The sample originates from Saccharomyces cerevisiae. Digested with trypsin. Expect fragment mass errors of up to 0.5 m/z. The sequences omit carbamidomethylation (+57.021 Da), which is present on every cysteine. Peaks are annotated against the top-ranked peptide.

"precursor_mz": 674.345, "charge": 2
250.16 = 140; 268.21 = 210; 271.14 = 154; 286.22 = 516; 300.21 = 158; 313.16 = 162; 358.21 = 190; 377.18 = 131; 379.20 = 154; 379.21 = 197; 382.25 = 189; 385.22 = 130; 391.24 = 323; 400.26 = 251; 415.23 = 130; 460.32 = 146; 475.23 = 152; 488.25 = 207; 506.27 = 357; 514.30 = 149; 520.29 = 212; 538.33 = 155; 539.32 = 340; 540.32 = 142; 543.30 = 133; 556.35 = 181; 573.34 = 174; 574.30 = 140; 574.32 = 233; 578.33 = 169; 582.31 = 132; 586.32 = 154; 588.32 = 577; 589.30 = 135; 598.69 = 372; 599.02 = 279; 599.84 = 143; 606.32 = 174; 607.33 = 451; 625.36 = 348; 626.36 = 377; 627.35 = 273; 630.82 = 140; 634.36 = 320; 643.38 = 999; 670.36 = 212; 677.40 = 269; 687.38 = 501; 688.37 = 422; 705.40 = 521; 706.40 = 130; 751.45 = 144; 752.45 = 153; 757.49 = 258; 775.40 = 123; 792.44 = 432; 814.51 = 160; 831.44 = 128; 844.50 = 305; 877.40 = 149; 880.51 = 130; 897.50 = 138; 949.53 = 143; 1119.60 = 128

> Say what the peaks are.
286.22	y3
400.26	y4
556.35	y6
643.38	y7
391.24	b3
606.32	b5
705.40	b6
792.44	b7
1119.60	b11
268.21	y3-H2O
382.25	y4-H2O
488.25	b4-NH3
588.32	b5-H2O
687.38	b6-H2O
775.40	b7-NH3
831.44	b8-H2O
578.33	a5
677.40	a6
706.40	b6 isotope

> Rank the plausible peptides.
LNYNTVSGVNGPL
Confidence: almost certain, 99%

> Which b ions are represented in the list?
b3, b5, b6, b7 and b11.

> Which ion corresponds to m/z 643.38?
The peak at m/z 643.38 is assigned to y7, which represents the last 7 residues (SGVNGPL), charge 1+.